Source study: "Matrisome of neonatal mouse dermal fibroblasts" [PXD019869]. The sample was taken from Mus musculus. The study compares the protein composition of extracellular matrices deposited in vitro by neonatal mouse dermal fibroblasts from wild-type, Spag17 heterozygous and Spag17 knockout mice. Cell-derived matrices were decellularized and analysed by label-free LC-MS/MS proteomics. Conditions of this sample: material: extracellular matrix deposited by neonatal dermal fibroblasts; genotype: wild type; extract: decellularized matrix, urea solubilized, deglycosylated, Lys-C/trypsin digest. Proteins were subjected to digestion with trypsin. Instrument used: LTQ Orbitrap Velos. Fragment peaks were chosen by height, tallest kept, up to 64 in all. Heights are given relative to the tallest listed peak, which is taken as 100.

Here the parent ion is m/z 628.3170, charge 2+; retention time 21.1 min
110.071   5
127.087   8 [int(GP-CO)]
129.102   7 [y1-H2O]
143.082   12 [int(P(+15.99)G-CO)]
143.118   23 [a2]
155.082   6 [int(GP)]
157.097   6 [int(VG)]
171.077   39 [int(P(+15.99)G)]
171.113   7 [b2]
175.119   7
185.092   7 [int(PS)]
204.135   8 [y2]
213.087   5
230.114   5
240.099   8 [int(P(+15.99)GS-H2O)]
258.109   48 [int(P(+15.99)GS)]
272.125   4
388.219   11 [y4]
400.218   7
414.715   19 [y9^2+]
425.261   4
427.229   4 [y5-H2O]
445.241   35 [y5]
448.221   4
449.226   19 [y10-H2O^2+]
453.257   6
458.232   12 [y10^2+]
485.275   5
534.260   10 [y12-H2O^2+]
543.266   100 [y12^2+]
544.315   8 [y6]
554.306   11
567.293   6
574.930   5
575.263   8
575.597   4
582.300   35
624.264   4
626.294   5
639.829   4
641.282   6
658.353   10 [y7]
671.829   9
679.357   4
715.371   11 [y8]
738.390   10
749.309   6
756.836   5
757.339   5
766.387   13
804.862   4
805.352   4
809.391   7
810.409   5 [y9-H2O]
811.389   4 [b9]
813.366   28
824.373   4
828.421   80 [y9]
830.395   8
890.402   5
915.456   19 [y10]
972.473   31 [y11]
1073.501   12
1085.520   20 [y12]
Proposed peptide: GLP(+15.99)GSP(+15.99)GNVGPSGK
Match probability: 0.90
Other contenders: nothing close
Elemental formula: C52H86N16O20
Theoretical neutral mass: 1254.6204 Da
Mass error: -0.8 ppm
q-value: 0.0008
Organism: Mus musculus
Observed mass: 1254.619 Da
Order taken from the database: G1-L2, P11-S12, G13-K14